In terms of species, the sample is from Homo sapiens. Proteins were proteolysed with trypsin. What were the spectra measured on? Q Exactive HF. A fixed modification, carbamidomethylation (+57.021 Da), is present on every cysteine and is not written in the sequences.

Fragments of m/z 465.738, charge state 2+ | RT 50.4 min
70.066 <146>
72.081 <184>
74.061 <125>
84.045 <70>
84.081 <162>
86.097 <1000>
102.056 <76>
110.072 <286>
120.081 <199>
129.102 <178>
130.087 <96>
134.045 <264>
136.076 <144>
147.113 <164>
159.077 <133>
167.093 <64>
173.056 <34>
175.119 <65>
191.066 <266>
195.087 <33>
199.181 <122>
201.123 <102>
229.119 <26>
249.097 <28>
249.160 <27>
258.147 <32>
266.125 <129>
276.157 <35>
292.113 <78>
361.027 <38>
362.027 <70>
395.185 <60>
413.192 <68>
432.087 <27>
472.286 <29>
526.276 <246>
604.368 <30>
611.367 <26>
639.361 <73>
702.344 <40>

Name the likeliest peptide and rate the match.
HQFLLTGD - near certain

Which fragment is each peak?
mz,ion
74.061,immonium T
84.045,immonium Q-NH3
86.097,immonium L/I
110.072,immonium H
120.081,immonium F
134.045,y1
159.077,int TG
173.056,y2-H2O
191.066,y2
249.097,b2-NH3
266.125,b2
292.113,y3
395.185,b3-H2O
413.192,b3
526.276,b4
611.367,a5
639.361,b5

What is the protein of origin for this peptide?
Alpha-1B-glycoprotein (A1BG, P04217), residues 79 to 86.

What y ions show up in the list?
y1, y2 and y3.

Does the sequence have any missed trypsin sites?
None present.

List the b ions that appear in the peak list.
b2, b3, b4 and b5.